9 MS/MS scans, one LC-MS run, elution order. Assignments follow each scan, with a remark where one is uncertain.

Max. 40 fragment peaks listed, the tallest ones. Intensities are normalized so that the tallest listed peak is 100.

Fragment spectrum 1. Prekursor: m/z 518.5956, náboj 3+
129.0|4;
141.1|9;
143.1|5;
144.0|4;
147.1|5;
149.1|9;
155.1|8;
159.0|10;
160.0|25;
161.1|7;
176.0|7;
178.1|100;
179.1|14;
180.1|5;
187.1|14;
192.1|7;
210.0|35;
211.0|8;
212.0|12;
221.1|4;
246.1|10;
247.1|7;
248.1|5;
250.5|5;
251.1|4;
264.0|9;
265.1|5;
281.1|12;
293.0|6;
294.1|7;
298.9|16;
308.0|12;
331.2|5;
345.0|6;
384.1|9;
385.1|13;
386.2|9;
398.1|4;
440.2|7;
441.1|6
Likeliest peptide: unassigned

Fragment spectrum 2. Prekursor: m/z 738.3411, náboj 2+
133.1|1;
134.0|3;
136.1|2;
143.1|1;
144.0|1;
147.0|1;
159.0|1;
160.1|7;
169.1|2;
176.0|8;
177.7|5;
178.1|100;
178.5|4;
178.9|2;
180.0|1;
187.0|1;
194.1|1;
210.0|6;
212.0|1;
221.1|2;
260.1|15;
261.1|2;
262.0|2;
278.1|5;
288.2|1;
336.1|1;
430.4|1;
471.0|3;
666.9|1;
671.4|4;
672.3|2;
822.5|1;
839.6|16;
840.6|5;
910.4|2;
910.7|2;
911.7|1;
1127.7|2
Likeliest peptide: YGESEAPAPSGPGTR
How sure: 0.90
Alternatives: none close
Share of listed intensity explained: 13%; Specificity: one end was not made by the enzyme
Peak assignments: 671.4 y7; 672.3 y7 13C; 839.6 y9; 840.6 y9 13C; 910.4 y10

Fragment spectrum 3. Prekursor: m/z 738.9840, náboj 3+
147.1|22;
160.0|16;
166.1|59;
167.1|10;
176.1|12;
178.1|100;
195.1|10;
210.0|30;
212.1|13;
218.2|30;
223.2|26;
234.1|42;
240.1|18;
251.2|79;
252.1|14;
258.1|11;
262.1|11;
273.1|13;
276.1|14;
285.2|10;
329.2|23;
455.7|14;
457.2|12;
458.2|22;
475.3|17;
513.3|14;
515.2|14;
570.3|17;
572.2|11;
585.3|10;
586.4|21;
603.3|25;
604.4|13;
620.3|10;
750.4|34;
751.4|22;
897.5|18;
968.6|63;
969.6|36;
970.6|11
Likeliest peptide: unidentified

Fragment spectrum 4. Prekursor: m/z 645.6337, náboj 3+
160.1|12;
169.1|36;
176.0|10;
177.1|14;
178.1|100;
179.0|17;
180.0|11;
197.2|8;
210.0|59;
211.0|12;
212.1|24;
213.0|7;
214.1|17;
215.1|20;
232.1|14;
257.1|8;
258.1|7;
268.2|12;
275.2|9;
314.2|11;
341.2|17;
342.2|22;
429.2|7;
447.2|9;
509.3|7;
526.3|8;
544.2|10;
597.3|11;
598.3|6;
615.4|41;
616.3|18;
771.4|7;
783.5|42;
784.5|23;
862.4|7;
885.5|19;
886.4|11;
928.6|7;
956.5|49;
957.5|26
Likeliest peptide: (+57.02)-FHPDTDDAPVPAPAGDQK
How sure: 0.25
Alternatives: FH(+57.02)PDTDDAPVPAPAGDQK 0.10
Peak assignments for the first candidate: 275.2 y2; 314.2 a2; 342.2 b2; 429.2 y4-H2O; 447.2 y4; 615.4 y6; 616.3 y6 13C; 783.5 y8; 784.5 y8 13C; 885.5 b7; 886.4 b7 13C; 928.6 a8; 956.5 b8; 957.5 b8 13C

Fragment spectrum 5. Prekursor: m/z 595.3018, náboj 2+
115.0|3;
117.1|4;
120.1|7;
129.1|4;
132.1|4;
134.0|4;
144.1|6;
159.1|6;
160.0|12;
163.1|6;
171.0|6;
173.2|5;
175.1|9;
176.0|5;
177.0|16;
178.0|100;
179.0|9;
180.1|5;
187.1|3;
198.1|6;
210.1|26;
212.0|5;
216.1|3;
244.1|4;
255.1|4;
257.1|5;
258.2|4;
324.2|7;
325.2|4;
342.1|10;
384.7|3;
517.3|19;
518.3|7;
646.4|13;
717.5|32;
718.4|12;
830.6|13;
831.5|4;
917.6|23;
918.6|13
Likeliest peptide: GSQSIAEGWVR
How sure: 0.99
Alternatives: none close
Share of listed intensity explained: 40%; Specificity: one end was not made by the enzyme
Peak assignments: 117.1 a2; 159.1 immonium W; 175.1 y1; 255.1 b3-H2O; 257.1 y2-NH3; 342.1 b4-H2O; 517.3 y4; 518.3 y4 13C; 646.4 y5; 717.5 y6; 718.4 y6 13C; 830.6 y7; 831.5 y7 13C; 917.6 y8; 918.6 y8 13C

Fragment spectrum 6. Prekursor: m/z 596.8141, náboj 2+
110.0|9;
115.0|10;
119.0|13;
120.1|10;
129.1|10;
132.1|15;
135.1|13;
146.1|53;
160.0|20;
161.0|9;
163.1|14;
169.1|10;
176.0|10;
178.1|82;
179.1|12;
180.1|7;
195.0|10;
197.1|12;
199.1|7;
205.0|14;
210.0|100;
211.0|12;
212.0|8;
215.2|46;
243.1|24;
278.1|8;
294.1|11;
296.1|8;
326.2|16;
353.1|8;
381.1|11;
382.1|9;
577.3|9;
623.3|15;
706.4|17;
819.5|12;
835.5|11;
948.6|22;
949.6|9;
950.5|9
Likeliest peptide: LEAGDHPVELL
How sure: 0.99
Alternatives: none close
Share of listed intensity explained: 24%; Specificity: one end was not made by the enzyme
Peak assignments: 110.0 immonium H; 132.1 y1; 215.2 a2; 243.1 b2; 296.1 b3-H2O; 623.3 b6; 819.5 b8; 948.6 b9; 949.6 b9 13C; 950.5 y9

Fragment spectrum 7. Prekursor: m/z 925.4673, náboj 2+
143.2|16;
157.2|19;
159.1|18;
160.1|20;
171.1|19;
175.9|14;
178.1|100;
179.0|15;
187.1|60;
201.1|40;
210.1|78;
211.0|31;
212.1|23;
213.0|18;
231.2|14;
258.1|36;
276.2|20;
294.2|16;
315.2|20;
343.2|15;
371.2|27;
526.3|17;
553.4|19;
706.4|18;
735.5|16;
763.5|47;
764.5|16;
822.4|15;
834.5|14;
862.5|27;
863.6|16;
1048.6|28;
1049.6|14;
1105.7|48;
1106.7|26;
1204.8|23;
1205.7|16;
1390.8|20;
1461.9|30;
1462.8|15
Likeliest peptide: VGEAIVHGVGEGVGEALGEA
How sure: 0.99
Alternatives: none close
Share of listed intensity explained: 47%; Specificity: one end was not made by the enzyme
Peak assignments: 157.2 b2; 258.1 a3; 276.2 y3; 371.2 y4-H2O; 553.4 b12++; 706.4 b7; 735.5 a8; 763.5 b8; 764.5 b8 13C; 834.5 a9; 862.5 b9; 863.6 b9 13C; 1048.6 b11; 1049.6 b11 13C; 1105.7 b12; 1106.7 b12 13C; 1204.8 b13; 1205.7 b13 13C; 1390.8 b15; 1461.9 b16; 1462.8 b16 13C

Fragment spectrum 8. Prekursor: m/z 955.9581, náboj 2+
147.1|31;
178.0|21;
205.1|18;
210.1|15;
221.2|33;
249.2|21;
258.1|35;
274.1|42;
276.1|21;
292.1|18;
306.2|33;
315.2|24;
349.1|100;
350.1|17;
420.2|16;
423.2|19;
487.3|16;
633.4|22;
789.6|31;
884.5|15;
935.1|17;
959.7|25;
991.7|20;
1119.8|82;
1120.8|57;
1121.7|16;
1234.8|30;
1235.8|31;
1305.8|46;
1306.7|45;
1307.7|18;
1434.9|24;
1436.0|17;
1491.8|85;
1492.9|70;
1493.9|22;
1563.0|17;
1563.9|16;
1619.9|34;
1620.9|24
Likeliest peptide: (+43.01)-TFGAGEADC(+57.02)GLRPLFEK
How sure: 0.90
Alternatives: none close
Share of listed intensity explained: 73%
Peak assignments: 147.1 y1; 274.1 b2-H2O; 276.1 y2; 292.1 b2; 349.1 b3; 350.1 b3 13C; 420.2 b4; 423.2 y3; 633.4 y5; 789.6 y6; 959.7 y8; 991.7 b10-H2O; 1119.8 y9; 1120.8 y9 13C; 1234.8 y10; 1305.8 y11; 1306.7 y11 13C; 1434.9 y12; 1436.0 y12 13C; 1491.8 y13; 1492.9 y13 13C; 1563.0 y14; 1563.9 y14 13C; 1619.9 y15; 1620.9 y15 13C

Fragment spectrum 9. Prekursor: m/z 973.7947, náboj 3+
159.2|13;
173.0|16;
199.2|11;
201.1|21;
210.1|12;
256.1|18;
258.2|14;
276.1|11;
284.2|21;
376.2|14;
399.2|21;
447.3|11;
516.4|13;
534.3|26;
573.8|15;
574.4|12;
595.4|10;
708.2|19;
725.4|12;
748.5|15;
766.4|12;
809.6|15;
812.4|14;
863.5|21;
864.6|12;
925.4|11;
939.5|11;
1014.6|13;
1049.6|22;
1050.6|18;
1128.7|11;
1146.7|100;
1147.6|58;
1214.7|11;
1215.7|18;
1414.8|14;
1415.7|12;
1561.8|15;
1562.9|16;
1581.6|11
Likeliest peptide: AEGN(+0.98)GNMHITLC(+57.02)DFIVPWDTLSATQK
How sure: 0.80
Alternatives: AEGNGN(+0.98)MHITLC(+57.02)DFIVPWDTLSATQK 0.15
Peak assignments for the first candidate: 159.2 immonium W; 201.1 b2; 258.2 b3; 376.2 y3; 447.3 y4; 534.3 y5; 573.8 y10++; 708.2 b13++; 748.5 y7; 812.4 b8; 863.5 y8; 864.6 y8 13C; 925.4 b9; 1049.6 y9; 1050.6 y9 13C; 1128.7 y10-H2O or b20-NH3++; 1146.7 y10; 1147.6 y10 13C; 1414.8 b13; 1415.7 b13 13C; 1561.8 b14; 1562.9 b14 13C

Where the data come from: The enzyme used for digestion was trypsin. How were the ions fragmented? By HCD. MS2 resolution: low (0.5 m/z tolerance).